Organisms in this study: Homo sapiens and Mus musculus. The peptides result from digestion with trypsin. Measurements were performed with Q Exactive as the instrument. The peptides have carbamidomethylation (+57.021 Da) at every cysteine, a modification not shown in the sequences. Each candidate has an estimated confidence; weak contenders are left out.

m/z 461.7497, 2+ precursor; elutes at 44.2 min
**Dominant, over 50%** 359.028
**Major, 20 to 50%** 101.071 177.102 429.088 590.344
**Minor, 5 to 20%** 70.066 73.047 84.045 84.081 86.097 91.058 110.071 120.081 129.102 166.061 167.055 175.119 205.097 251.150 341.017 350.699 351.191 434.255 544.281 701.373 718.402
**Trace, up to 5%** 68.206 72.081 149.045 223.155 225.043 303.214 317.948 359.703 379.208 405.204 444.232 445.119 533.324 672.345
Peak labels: 175.119: y1; 303.214: y2; 434.255: y3; 533.324: y4; 590.344: y5; 718.402: y6; 359.703: y6²⁺; 205.097: b2; 701.373: y6-NH3; 351.191: y6-NH3²⁺; 177.102: a2; 72.081: immonium V; 84.045: immonium Q-NH3; 84.081: immonium K-NH3; 101.071: immonium Q; 120.081: immonium F
Likeliest peptide: GFQGVMKR
Probability correct: 99%
Monoisotopic mass: 921.4855 Da; Intensity explained: 42%; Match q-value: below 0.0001; Measured neutral mass: 921.485 Da; Order not shown by the fragments: G1-F2